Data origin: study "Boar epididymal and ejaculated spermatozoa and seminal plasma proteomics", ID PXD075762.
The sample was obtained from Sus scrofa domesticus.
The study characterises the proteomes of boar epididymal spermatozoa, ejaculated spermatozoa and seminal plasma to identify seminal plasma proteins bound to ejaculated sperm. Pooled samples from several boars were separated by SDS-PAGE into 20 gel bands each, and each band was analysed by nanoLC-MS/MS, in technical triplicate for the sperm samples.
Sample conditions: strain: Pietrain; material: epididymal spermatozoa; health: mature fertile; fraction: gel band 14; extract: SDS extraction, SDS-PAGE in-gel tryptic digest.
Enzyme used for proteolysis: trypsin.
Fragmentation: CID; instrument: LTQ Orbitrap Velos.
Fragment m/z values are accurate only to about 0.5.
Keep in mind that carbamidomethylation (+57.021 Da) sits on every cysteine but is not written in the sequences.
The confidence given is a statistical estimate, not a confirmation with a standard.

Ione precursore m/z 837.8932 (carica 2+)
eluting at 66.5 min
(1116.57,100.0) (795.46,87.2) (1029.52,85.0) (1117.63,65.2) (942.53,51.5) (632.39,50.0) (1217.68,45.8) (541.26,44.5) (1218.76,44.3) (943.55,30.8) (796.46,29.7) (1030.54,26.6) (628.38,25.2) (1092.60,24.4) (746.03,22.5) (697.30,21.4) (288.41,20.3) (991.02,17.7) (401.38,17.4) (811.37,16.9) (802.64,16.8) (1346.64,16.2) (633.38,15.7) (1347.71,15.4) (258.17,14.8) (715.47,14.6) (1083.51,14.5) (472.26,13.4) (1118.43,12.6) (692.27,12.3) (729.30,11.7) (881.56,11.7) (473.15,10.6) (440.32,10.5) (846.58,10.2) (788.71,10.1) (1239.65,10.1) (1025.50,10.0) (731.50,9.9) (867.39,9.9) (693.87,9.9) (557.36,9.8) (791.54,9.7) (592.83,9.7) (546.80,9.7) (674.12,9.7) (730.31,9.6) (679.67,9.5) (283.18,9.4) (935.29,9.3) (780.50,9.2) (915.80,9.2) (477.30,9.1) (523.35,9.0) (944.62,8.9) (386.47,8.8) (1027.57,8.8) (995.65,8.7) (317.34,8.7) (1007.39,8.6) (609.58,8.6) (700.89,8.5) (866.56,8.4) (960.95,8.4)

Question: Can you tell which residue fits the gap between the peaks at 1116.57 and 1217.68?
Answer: With a residue mass of 101.05, threonine (T) matches the gap of 101.11.

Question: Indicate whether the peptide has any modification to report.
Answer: No, none.

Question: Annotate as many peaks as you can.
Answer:
ion	m/z
y3	401.38
y5	632.39
y6	795.46
y7	942.53
y8	1029.52
y9	1116.57
y10	1217.68
y10++	609.58
y11	1346.64
y11++	674.12
b3	258.17
b5-H2O	440.32
b6-H2O	541.26
b7-H2O	628.38
b10-H2O	1025.50
y5 isotope	633.38
y6 isotope	796.46
y7 isotope	943.55
y8 isotope	1030.54
y9 isotope	1117.63
y10 isotope	1218.76
y11 isotope	1347.71

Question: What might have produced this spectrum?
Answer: EAGAETSSFYCALLR
Probability correct: 99%